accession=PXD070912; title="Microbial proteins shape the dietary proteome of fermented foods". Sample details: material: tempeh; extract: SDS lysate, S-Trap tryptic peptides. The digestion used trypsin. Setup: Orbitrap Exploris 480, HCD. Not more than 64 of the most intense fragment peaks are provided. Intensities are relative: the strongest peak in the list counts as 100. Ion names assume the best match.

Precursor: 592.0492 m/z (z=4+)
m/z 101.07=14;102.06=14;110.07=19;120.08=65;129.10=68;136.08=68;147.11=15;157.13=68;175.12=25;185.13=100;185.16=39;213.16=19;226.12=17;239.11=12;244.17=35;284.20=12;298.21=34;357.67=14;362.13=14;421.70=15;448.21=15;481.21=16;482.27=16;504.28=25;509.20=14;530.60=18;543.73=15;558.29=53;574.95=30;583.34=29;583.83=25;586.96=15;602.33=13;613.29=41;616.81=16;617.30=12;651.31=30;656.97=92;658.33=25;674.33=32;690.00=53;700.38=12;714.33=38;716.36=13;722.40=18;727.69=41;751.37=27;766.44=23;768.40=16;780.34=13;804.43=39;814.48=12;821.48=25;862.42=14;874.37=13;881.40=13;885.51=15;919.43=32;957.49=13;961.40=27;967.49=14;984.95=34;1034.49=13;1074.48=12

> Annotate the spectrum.
y1 175.12; y6 714.33; y6++ 357.67; y7 874.37; y8 961.40; y8++ 481.21; y9 1074.48; y15+++ 574.95; y16++ 919.43; y16+++ 613.29; y17++ 984.95; y17+++ 656.97; y18++ 1034.49; y18+++ 690.00; y19+++ 727.69; y20+++ 751.37; b2 185.13; b3 298.21; b7 700.38; a2 157.13; internal LV-CO 185.16; internal LV 213.16; internal ALV 284.20; imm. Q 101.07; imm. H 110.07

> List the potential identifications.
{"IALVMDGRGHLQISC[+57.0215]PHMSSR": "firm"}

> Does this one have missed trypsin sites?
1 altogether: after R8.

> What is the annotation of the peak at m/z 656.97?
Ion y17+++ is the peak at m/z 656.97: the last 17 residues (MDGRGHLQISCPHMSSR), charge 3+.

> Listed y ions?
y1, y6, y7, y8, y9, y15, y16, y17, y18, y19 and y20.